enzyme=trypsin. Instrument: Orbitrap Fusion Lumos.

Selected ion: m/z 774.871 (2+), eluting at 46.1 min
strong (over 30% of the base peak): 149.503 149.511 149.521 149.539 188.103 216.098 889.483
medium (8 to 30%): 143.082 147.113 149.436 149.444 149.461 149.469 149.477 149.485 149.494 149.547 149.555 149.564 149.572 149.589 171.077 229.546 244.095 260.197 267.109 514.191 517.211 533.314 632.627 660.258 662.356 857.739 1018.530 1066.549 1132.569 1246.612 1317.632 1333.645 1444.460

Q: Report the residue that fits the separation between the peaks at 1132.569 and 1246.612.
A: Delta = 114.043; match: asparagine (N) (residue mass 114.043).

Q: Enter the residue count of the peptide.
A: Residue count: 13.

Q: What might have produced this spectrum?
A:
- NTSNNEINEC(+57.02)ILK (confidence 99%)

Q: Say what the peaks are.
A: 147.113 y1+, 260.197 y2+, 533.314 y4+, 662.356 y5+, 889.483 y7+, 1018.530 y8+, 1132.569 y9+, 1246.612 y10+, 1333.645 y11+, 216.098 b2+, 660.258 b6+, 514.191 b5-NH3+, 188.103 a2+, 517.211 INEC(+57.02) internal

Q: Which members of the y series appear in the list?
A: y1, y2, y4, y5, y7, y8, y9, y10 and y11.

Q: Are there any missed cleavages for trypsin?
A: No, none.

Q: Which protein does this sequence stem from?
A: Kinesin, putative (PBANKA_1458800, A0A509AVN2), residues 640 to 652.